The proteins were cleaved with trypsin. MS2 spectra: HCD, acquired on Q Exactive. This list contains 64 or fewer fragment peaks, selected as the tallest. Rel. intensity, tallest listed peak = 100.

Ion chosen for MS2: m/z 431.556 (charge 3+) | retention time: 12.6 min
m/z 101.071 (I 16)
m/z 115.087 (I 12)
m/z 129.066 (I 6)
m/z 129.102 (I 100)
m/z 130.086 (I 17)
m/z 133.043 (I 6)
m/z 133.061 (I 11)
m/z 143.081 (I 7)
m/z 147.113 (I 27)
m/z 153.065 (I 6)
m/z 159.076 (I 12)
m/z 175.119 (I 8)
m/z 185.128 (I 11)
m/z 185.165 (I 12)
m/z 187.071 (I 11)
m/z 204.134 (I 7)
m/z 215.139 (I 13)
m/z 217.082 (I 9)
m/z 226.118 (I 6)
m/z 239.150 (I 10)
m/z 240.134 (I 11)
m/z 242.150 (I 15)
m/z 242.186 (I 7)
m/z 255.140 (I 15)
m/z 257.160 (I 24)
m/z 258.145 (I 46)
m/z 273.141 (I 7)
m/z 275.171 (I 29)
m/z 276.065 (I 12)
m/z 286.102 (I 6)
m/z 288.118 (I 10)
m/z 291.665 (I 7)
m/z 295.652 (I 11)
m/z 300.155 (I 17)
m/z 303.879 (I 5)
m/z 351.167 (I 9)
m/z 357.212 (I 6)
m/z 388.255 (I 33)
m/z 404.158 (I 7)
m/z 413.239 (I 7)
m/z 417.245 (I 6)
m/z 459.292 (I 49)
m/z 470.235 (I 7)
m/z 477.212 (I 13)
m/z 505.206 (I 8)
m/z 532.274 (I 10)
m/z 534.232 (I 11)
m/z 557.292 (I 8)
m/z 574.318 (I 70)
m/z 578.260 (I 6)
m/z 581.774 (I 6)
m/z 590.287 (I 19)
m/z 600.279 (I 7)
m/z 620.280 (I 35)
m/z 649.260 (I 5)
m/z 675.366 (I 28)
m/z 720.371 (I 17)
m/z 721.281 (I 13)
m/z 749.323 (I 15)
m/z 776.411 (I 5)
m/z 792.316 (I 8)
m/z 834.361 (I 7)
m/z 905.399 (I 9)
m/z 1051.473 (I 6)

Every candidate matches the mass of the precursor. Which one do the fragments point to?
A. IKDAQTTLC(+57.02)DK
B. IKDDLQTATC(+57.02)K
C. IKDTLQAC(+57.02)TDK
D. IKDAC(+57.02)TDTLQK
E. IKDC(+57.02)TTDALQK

E fits best. Per candidate, the matched b and y ions number 5 for A, 5 for B, 5 for C, 8 for D and 13 for E.

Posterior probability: 0.99
Explained peaks:
129.102: y1-H2O
574.318: y5
459.292: y4
258.145: y2-NH3
388.255: y3
275.171: y2
675.366: y6
147.113: y1
257.160: y2-H2O
590.287: y10++
130.086: y1-NH3
300.155: internal DAL
101.071: immonium Q
242.150: internal LQ
159.076: internal DA-CO
276.065: internal DC(+57.02)
187.071: internal DA
185.128: internal AL
288.118: internal TDA
217.082: internal TD
905.399: b8
351.167: b6-H2O++
505.206: internal KDC(+57.02)T
557.292: y5-NH3
404.158: internal KDC(+57.02)
242.186: b2
600.279: b5-H2O
834.361: b7
1051.473: y9
357.212: b3
581.774: y10-NH3++
133.043: immonium C(cam)
776.411: y7